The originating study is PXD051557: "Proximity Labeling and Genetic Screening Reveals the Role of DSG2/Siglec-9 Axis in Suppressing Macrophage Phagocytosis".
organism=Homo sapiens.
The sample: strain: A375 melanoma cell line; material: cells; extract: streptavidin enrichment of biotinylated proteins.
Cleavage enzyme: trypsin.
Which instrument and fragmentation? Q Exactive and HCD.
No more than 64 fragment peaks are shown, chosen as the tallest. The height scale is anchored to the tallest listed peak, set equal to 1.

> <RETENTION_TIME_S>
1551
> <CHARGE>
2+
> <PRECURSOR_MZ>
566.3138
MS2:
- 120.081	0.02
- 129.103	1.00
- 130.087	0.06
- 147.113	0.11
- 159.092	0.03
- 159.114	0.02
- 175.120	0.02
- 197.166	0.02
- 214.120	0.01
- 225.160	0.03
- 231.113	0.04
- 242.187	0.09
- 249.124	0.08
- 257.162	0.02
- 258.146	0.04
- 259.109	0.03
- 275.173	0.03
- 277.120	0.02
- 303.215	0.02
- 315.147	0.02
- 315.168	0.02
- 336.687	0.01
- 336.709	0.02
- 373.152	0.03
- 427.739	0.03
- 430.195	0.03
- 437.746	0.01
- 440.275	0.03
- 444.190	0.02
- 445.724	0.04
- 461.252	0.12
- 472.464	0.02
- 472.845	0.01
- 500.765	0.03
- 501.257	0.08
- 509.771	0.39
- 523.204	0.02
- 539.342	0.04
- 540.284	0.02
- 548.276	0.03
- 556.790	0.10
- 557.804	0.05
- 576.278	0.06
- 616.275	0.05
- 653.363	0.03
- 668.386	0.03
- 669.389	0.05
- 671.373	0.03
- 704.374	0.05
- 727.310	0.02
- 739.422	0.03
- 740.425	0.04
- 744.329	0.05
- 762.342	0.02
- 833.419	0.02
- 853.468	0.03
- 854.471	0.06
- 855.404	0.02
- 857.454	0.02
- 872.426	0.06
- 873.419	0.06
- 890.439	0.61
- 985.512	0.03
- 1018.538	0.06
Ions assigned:
147.11	y1
275.17	y2
461.25	y3
576.28	y4
704.37	y5
833.42	y6
890.44	y7
445.72	y7++
1018.54	y8
509.77	y8++
242.19	b2
671.37	b6
857.45	b7
985.51	b8
129.10	y1-H2O
130.09	y1-NH3
257.16	y2-H2O
258.15	y2-NH3
872.43	y7-H2O
873.42	y7-NH3
500.77	y8-H2O++
501.26	y8-NH3++
225.16	b2-NH3
653.36	b6-H2O
557.80	parent-NH3++
315.15	internal WQ
315.17	internal KGE
430.20	internal GEKD
159.09	immonium W
Rank 1: IKGEKDWQK, probability 99%
Modifications: none | Precursor error: +4.1 ppm | Bonds covered: 8 of 8 | Protein's organism: Homo sapiens | Measured neutral mass: 1130.613 Da